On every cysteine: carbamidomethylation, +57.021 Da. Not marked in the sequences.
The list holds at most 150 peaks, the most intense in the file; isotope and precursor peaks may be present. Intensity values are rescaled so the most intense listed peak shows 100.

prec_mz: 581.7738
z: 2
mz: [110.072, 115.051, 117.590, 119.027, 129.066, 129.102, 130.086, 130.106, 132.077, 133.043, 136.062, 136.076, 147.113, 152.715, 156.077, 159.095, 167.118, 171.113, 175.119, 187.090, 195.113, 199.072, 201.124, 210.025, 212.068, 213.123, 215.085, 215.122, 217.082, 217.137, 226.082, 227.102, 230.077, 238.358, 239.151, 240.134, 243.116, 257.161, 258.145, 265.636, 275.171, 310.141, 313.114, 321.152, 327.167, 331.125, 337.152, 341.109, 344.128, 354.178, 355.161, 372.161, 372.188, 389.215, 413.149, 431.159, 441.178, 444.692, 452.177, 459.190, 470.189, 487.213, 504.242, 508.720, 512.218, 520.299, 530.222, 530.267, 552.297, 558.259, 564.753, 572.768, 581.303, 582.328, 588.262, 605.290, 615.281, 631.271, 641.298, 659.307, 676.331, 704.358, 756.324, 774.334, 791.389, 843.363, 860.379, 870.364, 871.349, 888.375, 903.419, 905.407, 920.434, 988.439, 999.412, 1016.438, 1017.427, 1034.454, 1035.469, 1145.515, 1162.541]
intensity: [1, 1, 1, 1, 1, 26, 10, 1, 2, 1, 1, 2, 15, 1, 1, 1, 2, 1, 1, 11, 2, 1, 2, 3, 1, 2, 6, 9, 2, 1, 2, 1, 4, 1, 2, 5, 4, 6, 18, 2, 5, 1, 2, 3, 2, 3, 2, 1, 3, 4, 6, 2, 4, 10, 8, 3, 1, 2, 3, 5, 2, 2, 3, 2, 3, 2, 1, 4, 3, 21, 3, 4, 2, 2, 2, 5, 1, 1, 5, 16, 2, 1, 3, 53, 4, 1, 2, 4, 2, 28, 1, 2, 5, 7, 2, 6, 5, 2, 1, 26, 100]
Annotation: none made
Candidate: unidentified

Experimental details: Sample organism: Homo sapiens. Experimental condition: strain: HEK293T; material: cell lysate pulldown; extract: neutravidin affinity pulldown. The digesting enzyme was trypsin. Spectrometer: Orbitrap Exploris 480. Fragment m/z values are singly charged equivalents where a charge could be assigned, and as recorded otherwise.